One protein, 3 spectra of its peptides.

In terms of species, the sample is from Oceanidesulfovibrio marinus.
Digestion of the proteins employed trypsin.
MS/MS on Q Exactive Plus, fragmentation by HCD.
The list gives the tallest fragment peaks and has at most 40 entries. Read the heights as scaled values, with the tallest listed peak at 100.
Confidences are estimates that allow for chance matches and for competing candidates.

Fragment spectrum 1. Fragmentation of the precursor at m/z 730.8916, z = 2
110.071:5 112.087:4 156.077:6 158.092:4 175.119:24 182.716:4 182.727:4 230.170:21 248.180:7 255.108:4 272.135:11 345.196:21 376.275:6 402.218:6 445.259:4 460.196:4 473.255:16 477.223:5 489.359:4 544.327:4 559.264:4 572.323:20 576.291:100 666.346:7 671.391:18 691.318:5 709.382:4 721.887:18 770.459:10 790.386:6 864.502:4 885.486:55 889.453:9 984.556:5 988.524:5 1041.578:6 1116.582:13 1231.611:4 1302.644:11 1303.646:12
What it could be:
* [+229.1629]-DGAVVVDVGMNR	0.99
Peak annotations: [(175.119, "y1"), (477.223, "y4"), (576.291, "y5"), (691.318, "y6"), (790.386, "y7"), (889.453, "y8"), (988.524, "y9"), (1116.582, "y11"), (345.196, "b1"), (402.218, "b2"), (473.255, "b3"), (572.323, "b4"), (671.391, "b5"), (770.459, "b6"), (885.486, "b7"), (984.556, "b8"), (1041.578, "b9"), (158.092, "y1-NH3"), (272.135, "y2-NH3"), (460.196, "y4-NH3"), (559.264, "y5-NH3"), (445.259, "a3"), (544.327, "a4"), (721.887, "precursor-H2O^2+"), (112.087, "imm(R-NH3)"), (230.170, "whole tag")]

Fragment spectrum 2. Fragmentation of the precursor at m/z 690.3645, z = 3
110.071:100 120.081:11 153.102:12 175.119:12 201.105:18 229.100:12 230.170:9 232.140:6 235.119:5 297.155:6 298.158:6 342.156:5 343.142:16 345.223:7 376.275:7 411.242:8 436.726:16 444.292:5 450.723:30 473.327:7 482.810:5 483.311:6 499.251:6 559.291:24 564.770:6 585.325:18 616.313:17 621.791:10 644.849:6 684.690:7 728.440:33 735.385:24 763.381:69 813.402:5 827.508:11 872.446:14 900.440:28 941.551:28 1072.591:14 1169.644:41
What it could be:
* [+229.1629]-DVDGFHPMNVGNLVLGR	0.99
Peak annotations: [(175.119, "y1"), (232.140, "y2"), (345.223, "y3"), (444.292, "y4"), (728.440, "y7"), (827.508, "y8"), (941.551, "y9"), (1072.591, "y10"), (1169.644, "y11"), (585.325, "y11^2+"), (559.291, "b3"), (616.313, "b4"), (763.381, "b5"), (900.440, "b6"), (450.723, "b6^2+"), (499.251, "b7^2+"), (564.770, "b8^2+"), (621.791, "b9^2+"), (813.402, "b13^2+"), (735.385, "a5"), (872.446, "a6"), (684.690, "precursor-NH3^3+"), (201.105, "int PM-CO"), (229.100, "int PM"), (235.119, "int HP"), (342.156, "int GFH"), (343.142, "int PMN"), (110.071, "imm(H)"), (120.081, "imm(F)"), (230.170, "whole tag")]

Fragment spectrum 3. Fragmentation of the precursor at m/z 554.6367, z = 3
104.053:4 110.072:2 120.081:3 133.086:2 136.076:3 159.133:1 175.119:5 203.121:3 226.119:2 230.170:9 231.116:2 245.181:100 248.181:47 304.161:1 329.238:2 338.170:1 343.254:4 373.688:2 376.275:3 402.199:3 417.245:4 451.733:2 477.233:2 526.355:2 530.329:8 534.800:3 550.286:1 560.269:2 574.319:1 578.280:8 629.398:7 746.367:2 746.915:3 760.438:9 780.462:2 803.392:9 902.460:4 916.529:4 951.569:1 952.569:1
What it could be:
* [+229.1629]-SC[+57.0215]TPAGVMVLLER	0.99
Peak annotations: [(175.119, "y1"), (304.161, "y2"), (417.245, "y3"), (530.329, "y4"), (629.398, "y5"), (760.438, "y6"), (916.529, "y8"), (477.233, "b2"), (578.280, "b3"), (746.367, "b5"), (803.392, "b6"), (902.460, "b7"), (560.269, "b3-H2O"), (550.286, "a3"), (226.119, "int PAG"), (104.053, "imm(M)"), (230.170, "whole tag")]

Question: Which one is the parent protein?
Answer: Bifunctional protein FolD (folD, A0ABX6NIS6).

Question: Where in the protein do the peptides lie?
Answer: DVDGFHPMNVGNLVLGR (117-133), SCTPAGVMVLLER (138-150), DGAVVVDVGMNR (225-236).

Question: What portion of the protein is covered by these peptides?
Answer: 15% of the sequence (42 out of 287 residues).